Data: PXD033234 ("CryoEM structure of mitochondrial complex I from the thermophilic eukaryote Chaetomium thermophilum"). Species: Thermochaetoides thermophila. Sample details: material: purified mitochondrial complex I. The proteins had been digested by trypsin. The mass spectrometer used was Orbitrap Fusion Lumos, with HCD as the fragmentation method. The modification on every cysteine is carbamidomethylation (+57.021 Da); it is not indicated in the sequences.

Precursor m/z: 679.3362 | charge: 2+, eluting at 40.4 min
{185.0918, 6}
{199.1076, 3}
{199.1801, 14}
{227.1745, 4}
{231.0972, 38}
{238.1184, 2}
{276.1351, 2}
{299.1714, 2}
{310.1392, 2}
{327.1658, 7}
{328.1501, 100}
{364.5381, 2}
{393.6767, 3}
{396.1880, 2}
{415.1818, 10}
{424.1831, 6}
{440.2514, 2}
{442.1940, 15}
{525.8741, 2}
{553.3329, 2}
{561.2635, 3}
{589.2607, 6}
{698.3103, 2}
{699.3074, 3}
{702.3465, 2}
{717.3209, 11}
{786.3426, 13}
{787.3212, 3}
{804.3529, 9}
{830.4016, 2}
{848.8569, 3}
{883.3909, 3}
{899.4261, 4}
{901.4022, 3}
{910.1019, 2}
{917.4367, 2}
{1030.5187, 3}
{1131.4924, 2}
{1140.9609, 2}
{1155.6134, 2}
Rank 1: LIPTGADFQSPPD
Estimated confidence: likely
Peak assignments:
SP internal 185.09
PT internal 199.11
a2 199.18
b2 227.17
y2 231.10
FQ internal 276.14
y3-H2O 310.14
PTGA internal 327.17
y3 328.15
y4 415.18
PTGAD internal 442.19
b6 553.33
PTGADF internal 589.26
y7-H2O 787.32
b10 1030.52
y11 1131.49